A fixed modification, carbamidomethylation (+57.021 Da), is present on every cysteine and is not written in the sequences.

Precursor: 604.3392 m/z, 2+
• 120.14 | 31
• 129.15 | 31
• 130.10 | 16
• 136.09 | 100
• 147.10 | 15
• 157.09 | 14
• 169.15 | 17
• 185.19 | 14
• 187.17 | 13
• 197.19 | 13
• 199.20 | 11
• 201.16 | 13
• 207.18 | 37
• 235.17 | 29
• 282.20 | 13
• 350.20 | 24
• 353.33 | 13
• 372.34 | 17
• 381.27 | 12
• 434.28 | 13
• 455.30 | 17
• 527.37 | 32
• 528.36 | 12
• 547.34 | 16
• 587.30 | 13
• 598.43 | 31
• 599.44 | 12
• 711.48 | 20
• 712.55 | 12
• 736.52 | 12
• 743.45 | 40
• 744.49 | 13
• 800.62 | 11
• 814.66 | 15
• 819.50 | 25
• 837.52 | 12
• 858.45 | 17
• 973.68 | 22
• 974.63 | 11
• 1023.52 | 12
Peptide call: YADFLAPALVK
Estimated confidence: very strong, 99%
Next best: nothing close
PTMs: none | Formula: C59H90N12O15 | Theoretical neutral mass: 1206.6649 Da | Precursor mass error: -0.8 ppm | Explained intensity: 42% | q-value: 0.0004 | Protein: Serine aminopeptidase S33 domain-containing protein (A0A913XGQ5) | Location: 56-66 | Order taken from the database: Y1-A2, P7-V10
Interpreted peaks:
• 120.14 | 31 [immonium F]
• 129.15 | 31 [y1-H2O]
• 130.10 | 16 [?]
• 136.09 | 100 [?]
• 147.10 | 15 [y1]
• 157.09 | 14 [?]
• 169.15 | 17 [?]
• 185.19 | 14 [?]
• 187.17 | 13 [?]
• 197.19 | 13 [?]
• 199.20 | 11 [?]
• 201.16 | 13 [?]
• 207.18 | 37 [a2]
• 235.17 | 29 [b2]
• 282.20 | 13 [?]
• 350.20 | 24 [b3]
• 353.33 | 13 [?]
• 372.34 | 17 [?]
• 381.27 | 12 [?]
• 434.28 | 13 [?]
• 455.30 | 17 [?]
• 527.37 | 32 [y5]
• 528.36 | 12 [y5 13C]
• 547.34 | 16 [?]
• 587.30 | 13 [?]
• 598.43 | 31 [y6]
• 599.44 | 12 [y6 13C]
• 711.48 | 20 [y7]
• 712.55 | 12 [y7 13C]
• 736.52 | 12 [?]
• 743.45 | 40 [?]
• 744.49 | 13 [?]
• 800.62 | 11 [?]
• 814.66 | 15 [?]
• 819.50 | 25 [?]
• 837.52 | 12 [?]
• 858.45 | 17 [y8]
• 973.68 | 22 [y9]
• 974.63 | 11 [y9 13C]
• 1023.52 | 12 [?]

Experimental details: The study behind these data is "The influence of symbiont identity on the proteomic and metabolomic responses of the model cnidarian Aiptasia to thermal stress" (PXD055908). The sample was sourced from Exaiptasia diaphana. Enzymatic digestion was performed using trypsin. Acquisition details: instrument Orbitrap Fusion Lumos, fragmentation HCD. Fragment m/z values are accurate only to about 0.5.